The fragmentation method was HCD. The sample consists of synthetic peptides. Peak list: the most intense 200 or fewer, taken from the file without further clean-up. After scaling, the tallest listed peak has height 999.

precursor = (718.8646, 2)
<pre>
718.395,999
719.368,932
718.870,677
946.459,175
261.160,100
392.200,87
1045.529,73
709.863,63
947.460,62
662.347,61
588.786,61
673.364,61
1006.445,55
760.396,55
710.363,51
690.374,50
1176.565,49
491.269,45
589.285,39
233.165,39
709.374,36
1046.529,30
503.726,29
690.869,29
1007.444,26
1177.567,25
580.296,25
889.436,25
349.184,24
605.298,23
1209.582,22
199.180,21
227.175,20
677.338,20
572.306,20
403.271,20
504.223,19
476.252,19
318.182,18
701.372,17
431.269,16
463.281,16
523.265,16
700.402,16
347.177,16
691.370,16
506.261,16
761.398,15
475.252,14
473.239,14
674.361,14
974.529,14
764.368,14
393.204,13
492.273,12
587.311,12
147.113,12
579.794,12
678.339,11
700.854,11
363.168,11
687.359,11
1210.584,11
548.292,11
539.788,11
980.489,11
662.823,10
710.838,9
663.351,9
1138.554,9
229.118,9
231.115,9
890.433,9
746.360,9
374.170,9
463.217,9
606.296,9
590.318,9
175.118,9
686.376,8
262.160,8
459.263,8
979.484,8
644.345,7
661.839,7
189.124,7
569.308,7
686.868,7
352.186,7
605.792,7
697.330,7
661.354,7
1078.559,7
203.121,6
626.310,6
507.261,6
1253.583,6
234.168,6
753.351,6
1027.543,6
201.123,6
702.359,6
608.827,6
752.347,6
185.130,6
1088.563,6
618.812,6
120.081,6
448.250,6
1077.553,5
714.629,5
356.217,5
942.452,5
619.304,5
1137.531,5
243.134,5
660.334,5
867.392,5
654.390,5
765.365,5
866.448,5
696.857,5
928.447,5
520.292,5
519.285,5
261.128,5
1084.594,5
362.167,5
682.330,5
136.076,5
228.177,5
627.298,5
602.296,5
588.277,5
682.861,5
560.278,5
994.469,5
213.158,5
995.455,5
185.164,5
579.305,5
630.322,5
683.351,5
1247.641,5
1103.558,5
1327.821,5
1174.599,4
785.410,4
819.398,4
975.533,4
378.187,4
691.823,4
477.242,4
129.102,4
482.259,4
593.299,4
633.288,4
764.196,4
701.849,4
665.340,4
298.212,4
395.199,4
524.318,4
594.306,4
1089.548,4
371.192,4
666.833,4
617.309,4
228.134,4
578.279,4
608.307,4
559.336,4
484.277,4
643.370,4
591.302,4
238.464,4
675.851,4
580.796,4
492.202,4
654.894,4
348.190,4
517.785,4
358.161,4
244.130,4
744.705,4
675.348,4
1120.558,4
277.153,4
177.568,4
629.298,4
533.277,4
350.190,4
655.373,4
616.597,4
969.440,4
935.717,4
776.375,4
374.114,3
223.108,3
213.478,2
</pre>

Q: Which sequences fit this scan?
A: IFMVGESPQVSSR
Estimated confidence: 99%

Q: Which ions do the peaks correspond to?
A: y1 = 175.118, y3 = 349.184, y4 = 448.250, y6 = 673.364, y7 = 760.396, y8 = 889.436, y9 = 946.459, y10 = 1045.529, y10(2+) = 523.265, y11 = 1176.565, y11(2+) = 588.786, b2 = 261.160, b3 = 392.200, b4 = 491.269, b5 = 548.292, b6 = 677.338, b7 = 764.368, b10 = 1088.563, y9-18 = 928.447, b7-18 = 746.360, a2 = 233.165, a5 = 520.292, precursor-18(2+) = 709.863, MV-28 internal = 203.121, QV internal = 228.134, MV internal = 231.115, FMV internal = 378.187, imm F = 120.081, a2 13C = 234.168, y3 13C = 350.190, b3 13C = 393.204, b4 13C = 492.273, y11(2+) 13C = 589.285, y6 13C = 674.361, b6 13C = 678.339, precursor-18(2+) 13C = 710.363, y7 13C = 761.398, b7 13C = 765.365, y8 13C = 890.433, y9 13C = 947.460, y10 13C = 1046.529, y11 13C = 1177.567

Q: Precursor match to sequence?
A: The theoretical m/z is 718.8638, which gives an error of +1.2 ppm.

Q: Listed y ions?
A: y1, y3, y4, y6, y7, y8, y9, y10 and y11.